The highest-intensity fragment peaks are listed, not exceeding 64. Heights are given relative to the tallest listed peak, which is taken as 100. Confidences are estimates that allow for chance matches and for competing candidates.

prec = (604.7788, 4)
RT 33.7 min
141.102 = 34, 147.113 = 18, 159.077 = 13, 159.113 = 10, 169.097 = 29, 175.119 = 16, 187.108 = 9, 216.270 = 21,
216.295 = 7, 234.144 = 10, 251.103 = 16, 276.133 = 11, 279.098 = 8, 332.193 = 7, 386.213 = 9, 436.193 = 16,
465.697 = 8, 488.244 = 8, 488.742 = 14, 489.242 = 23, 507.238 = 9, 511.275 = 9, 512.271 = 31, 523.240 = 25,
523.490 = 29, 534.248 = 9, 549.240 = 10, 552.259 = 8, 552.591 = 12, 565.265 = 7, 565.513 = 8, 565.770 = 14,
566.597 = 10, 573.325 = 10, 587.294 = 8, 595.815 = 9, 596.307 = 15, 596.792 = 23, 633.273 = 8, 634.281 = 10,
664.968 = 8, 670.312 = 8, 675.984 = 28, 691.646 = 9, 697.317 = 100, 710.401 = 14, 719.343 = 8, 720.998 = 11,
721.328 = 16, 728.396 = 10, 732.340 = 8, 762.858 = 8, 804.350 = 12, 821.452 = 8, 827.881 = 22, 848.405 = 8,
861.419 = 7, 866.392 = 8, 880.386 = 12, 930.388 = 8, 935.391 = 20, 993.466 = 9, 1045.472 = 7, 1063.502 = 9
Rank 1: ASPAPGSGHPDGPGTHLEM[+15.9949]NSLDR
Match confidence: 0.90
Theoretical neutral mass: 2415.0873 Da
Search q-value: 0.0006
Marked peaks:
b2 159.077
y1 175.119
internal-PGSGH 436.193
y15^3 552.259
y15^3 iso1 552.591
y22^4 565.265
y22^4 iso1 565.513
y9^2 565.770
y19^3 664.968
y20^3 697.317
y21^3 720.998
y21^3 iso1 721.328
y15^2 827.881
y7 880.386
y8 993.466
y20^2 1045.472

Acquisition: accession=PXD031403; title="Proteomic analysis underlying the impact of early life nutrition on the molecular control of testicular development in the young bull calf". The sample derives from Bos taurus. Conditions of this sample: material: testes parenchyma. Enzyme: trypsin. The instrument in this experiment was Q Exactive; ions were fragmented by HCD.